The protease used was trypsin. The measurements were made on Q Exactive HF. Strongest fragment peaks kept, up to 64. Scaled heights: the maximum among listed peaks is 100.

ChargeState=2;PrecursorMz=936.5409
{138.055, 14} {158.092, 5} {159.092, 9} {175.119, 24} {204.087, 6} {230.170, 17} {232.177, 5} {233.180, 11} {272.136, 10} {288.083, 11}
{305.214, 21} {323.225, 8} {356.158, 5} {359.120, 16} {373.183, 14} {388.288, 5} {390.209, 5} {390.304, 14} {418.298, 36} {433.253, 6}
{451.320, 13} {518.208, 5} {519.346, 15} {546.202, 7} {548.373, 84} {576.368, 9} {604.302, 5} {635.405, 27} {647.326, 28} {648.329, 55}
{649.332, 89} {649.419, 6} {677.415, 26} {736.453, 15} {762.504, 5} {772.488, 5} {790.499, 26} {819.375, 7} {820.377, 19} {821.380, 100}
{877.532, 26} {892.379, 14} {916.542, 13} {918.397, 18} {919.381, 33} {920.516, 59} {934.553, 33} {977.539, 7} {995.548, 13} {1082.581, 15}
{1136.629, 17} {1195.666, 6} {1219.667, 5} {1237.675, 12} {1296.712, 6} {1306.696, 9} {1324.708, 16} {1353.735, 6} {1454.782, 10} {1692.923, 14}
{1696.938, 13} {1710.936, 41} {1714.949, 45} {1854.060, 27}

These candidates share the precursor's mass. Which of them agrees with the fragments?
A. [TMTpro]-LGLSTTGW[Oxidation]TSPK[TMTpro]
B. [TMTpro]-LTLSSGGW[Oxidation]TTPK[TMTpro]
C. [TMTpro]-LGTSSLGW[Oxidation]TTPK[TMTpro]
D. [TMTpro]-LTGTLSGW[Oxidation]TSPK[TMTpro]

Option: D; peptide: [TMTpro]-LTGTLSGW[Oxidation]TSPK[TMTpro]. How many b and y ions does each candidate match? 12 for A, 8 for B, 8 for C and 20 for D.

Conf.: 90%
Peaks accounted for: 548.373 y2, 920.516 y5-H2O, 418.298 b1, 934.553 b7, 635.405 y3, 877.532 b6, 790.499 b5, 677.415 b4, 305.214 whole tag, 1136.629 b8, 1324.708 b10, 519.346 b2, 1082.581 y7, 736.453 y4, 390.304 a1, 451.320 y1, 995.548 y6, 916.542 b7-H2O, 1237.675 b9, 1454.782 y11, 159.092 imm W, 1306.696 b10-H2O, 576.368 b3, 977.539 y6-H2O, 1296.712 y9, 1195.666 y8, 649.419 a4, 1353.735 y10, 772.488 b5-H2O, 1219.667 b9-H2O, 762.504 a5